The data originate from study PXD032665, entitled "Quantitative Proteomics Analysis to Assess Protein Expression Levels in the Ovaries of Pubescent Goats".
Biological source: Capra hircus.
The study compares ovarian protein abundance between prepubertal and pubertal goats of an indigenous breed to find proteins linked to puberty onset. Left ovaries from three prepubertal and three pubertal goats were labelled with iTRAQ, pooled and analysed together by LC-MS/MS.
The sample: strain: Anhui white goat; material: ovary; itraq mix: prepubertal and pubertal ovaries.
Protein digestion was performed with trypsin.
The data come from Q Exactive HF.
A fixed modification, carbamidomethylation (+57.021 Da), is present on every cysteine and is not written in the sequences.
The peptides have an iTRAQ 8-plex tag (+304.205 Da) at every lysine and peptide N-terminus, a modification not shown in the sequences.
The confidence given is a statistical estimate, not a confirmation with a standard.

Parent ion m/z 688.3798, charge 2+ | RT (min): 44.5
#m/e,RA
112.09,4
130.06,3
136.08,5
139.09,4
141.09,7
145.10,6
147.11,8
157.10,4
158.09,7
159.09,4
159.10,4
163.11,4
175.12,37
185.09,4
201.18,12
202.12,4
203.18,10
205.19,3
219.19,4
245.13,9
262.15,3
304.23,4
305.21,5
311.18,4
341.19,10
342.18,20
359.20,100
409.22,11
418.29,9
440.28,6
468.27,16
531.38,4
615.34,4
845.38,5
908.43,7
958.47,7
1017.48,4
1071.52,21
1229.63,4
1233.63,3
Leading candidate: LLYTGDFSR
Confidence: firm, 98%
Formula: C56[13C]7H98N15[15N]O18
Monoisotopic mass: 1374.7450 Da
Mass error: +0.0 ppm
Matched intensity: 26%
Cleavages seen: 5 of 8
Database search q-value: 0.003
Measured neutral mass: 1374.745 Da
Order not fixed by the main ion series: Y3-D6
Identified fragments: 112.09 (Imm-R-NH3), 136.08 (Imm-Y), 158.09 (y(1)-NH3), 175.12 (y(1)), 245.13 (y(2)-NH3), 262.15 (y(2)), 409.22 (y(3)), 418.29 (b(1)), 531.38 (b(2)), 845.38 (y(7)), 958.47 (y(8))